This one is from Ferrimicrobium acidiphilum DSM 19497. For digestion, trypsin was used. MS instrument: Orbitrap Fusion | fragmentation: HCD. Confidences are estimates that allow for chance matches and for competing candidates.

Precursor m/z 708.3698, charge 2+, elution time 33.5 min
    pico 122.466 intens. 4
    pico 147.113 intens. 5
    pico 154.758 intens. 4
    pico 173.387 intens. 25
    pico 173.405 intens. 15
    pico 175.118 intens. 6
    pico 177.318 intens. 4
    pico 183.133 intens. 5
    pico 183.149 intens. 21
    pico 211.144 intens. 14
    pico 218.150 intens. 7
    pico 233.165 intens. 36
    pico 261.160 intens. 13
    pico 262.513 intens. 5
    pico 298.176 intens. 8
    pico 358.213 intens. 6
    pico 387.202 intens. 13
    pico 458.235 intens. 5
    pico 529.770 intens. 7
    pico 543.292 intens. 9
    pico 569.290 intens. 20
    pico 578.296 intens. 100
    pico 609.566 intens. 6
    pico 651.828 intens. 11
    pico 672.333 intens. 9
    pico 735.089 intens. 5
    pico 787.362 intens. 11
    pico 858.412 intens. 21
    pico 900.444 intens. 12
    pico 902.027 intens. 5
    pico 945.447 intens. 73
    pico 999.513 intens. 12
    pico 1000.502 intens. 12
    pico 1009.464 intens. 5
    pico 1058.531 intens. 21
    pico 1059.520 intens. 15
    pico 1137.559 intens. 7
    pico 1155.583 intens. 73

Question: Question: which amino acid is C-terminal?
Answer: Lysine (K).

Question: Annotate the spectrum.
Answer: 147.113: y1; 218.150: y2; 543.292: y5; 672.333: y6; 858.412: y7; 945.447: y8; 1058.531: y9; 529.770: y9 2+; 1155.583: y10; 578.296: y10 2+; 651.828: y11 2+; 261.160: b2; 358.213: b3; 1137.559: y10-H2O; 569.290: y10-H2O 2+; 233.165: a2; 183.149: internal PL-CO; 211.144: internal PL; 298.176: internal PLS; 387.202: internal LSW

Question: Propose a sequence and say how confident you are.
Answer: IFPLSWESHTAK
Reliability: secure, 99%

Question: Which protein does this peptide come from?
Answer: p-aminobenzoate N-oxygenase AurF (FEAC_14740, A0A0D8FUP8), residues 23 to 34.

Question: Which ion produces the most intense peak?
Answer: The peak at m/z 578.296 belongs to y10 2+, i.e. the last 10 residues (PLSWESHTAK), charge 2+.

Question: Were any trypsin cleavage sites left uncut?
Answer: Missed sites: 0.

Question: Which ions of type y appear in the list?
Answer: y1, y2, y5, y6, y7, y8, y9, y10 and y11.